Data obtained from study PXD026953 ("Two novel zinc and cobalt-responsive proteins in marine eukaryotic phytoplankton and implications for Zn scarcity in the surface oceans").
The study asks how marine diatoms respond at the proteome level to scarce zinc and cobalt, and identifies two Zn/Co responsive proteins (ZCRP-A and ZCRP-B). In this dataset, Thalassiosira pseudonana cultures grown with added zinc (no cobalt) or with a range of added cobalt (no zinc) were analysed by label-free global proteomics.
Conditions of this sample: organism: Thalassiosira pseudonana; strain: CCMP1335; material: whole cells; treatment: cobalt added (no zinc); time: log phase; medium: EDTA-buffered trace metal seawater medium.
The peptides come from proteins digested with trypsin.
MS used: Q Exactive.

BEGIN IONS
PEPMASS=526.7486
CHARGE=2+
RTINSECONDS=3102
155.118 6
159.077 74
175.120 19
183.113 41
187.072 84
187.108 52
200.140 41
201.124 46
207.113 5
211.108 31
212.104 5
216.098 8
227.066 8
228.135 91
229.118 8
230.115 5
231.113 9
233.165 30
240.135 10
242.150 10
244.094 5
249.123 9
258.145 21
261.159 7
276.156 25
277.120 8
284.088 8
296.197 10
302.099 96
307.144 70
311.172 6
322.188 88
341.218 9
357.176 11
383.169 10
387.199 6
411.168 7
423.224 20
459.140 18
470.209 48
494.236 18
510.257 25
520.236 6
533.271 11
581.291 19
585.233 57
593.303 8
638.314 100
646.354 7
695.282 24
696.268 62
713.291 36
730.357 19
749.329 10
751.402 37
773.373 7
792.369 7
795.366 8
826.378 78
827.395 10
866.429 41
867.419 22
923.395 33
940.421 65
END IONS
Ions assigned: 276.16: y2, 423.22: y3, 510.26: y4, 581.29: y5, 638.31: y6, 751.40: y7, 866.43: y8, 187.07: b2, 302.10: b3, 258.15: y2-H2O, 284.09: b3-H2O, 159.08: a2, 216.10: internal-GAS, 242.15: internal-LGA, 357.18: internal-DLGA
Interpretation: GEDLGASFEK (prob. 0.99)
Mods: none
Precursor mass error: +0.4 ppm
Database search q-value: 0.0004